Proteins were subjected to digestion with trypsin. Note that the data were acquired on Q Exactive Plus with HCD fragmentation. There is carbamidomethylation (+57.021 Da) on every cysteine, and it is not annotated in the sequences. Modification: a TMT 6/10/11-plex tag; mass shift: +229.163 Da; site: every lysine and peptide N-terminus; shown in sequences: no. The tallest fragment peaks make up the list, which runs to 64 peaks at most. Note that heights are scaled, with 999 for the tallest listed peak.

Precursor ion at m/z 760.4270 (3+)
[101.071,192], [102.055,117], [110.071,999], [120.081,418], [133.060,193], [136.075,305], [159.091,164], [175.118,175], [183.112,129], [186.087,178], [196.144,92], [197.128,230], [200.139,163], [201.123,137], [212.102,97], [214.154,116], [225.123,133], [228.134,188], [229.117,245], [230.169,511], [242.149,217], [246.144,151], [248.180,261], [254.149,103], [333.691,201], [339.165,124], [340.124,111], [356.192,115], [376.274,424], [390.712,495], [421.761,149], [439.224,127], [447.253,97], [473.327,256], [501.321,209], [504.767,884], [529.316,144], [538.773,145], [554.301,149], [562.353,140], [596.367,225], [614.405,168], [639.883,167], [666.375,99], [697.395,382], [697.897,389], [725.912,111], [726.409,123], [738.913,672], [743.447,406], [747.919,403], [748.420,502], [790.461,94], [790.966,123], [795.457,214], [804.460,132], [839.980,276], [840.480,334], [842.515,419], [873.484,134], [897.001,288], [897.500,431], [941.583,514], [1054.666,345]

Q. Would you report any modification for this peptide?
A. No.

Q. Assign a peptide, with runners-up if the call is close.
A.
1. TGLIEVVLHSDTIANIQLN | almost certain

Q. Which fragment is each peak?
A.
133.06 → y1 +N
246.14 → y2 +L
501.32 → b3 +TGL
614.41 → b4 +I
743.45 → b5 +E
842.52 → b6 +V
941.58 → b7 +V
1054.67 → b8 +L
596.37 → b9++ +H
639.88 → b10++ +S
697.40 → b11++ +D
747.92 → b12++ +T
804.46 → b13++ +I
839.98 → b14++ +A
897.00 → b15++ +N
228.13 → y2-H2O
229.12 → y2-NH3
356.19 → y3-H2O
738.91 → b12-H2O++
795.46 → b13-H2O++
473.33 → a3
186.09 → AN internal
214.15 → IQ-CO internal
242.15 → IQ internal
340.12 → HSD internal
101.07 → Q immonium
102.06 → E immonium
110.07 → H immonium
230.17 → whole tag
697.90 → b11++ isotope
748.42 → b12++ isotope
840.48 → b14++ isotope
897.50 → b15++ isotope